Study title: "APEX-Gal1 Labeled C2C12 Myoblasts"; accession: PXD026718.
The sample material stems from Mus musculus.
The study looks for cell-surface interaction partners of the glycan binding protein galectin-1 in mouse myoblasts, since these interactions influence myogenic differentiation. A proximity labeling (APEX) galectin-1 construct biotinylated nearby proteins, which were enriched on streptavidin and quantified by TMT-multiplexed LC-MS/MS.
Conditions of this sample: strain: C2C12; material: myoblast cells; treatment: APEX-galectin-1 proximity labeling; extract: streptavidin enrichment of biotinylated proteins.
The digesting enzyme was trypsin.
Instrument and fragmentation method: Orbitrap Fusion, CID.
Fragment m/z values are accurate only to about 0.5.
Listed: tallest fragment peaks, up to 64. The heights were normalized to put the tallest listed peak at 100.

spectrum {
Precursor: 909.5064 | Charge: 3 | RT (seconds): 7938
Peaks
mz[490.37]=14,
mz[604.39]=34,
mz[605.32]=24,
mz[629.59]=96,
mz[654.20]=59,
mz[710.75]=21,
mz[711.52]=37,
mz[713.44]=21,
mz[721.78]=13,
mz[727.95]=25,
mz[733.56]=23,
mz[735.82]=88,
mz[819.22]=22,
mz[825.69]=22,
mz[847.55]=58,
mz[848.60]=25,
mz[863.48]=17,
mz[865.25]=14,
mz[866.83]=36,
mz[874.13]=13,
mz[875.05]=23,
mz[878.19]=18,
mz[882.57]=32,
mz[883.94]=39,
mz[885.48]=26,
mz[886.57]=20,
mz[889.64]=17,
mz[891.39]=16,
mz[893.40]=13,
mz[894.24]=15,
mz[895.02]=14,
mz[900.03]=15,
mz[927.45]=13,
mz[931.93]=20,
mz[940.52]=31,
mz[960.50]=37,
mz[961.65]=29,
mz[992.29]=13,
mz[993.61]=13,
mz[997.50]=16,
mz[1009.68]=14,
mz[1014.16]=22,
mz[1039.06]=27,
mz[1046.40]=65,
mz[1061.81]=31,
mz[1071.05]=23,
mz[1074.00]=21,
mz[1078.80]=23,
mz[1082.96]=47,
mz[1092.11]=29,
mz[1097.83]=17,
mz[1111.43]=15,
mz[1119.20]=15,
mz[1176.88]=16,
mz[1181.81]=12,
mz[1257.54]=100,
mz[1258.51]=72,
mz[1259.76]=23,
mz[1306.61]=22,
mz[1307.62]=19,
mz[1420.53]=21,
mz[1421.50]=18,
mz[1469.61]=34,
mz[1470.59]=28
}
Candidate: ARPVVTVNAGLEVYPSILNQDNK[TMT6plex]
Estimated confidence: 90%
Mods: a TMT 6/10/11-plex tag on K23
Mass error: +0.3 ppm
Backbone bonds with an ion: 9 of 22
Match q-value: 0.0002
Protein match: Integrin alpha-V (Itgav, P43406)
Location: 467-489
Peak identities:
* 490.37 = y2
* 604.39 = b12²⁺
* 629.59 = y9²⁺
* 654.20 = b13²⁺
* 733.56 = y4
* 735.82 = b14²⁺
* 847.55 = y5
* 848.60 = y5+i
* 875.05 = b17-H2O²⁺
* 883.94 = b17²⁺
* 891.39 = b9-NH3
* 940.52 = b18²⁺
* 960.50 = y6
* 961.65 = y6+i
* 997.50 = b19²⁺
* 1061.81 = b20²⁺
* 1078.80 = b11
* 1119.20 = b21²⁺
* 1257.54 = y9
* 1258.51 = y9+i
* 1306.61 = b13
* 1307.62 = b13+i
* 1469.61 = b14
* 1470.59 = b14+i